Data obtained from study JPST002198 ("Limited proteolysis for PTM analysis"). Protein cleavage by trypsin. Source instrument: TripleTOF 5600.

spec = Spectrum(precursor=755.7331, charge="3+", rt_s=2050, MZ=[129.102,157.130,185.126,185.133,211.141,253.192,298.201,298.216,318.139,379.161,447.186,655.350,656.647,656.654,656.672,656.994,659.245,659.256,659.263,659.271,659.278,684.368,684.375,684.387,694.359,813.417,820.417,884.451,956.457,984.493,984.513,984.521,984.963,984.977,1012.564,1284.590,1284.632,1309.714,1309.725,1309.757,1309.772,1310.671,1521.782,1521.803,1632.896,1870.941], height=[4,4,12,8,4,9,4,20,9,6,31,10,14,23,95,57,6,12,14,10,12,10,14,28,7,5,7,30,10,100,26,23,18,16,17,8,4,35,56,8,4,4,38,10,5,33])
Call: IAIPGYEPDPSIKAEPIQNGR (probable, 90%)
Modifications: none
Matched intensity: 41%
Backbone bonds with an ion: 9 of 20
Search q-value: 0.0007
Source protein: ATP-dependent RNA helicase RhlE (rhlE, P25888)
Residues whose order the peaks leave open: I1-A2, G5-E7, P8-D9, P10-I12, P16-R21
Peak labels:
y6 684.375
y7 813.417
y8 884.451
y9 1012.564
y12 1309.725
y14 1521.803
y17 1870.941
y18^2 984.493
y19^3 694.359
b2 185.126
b3 298.216
b9 956.457
int(PGYE) 447.186
int(PGYEPD) 659.263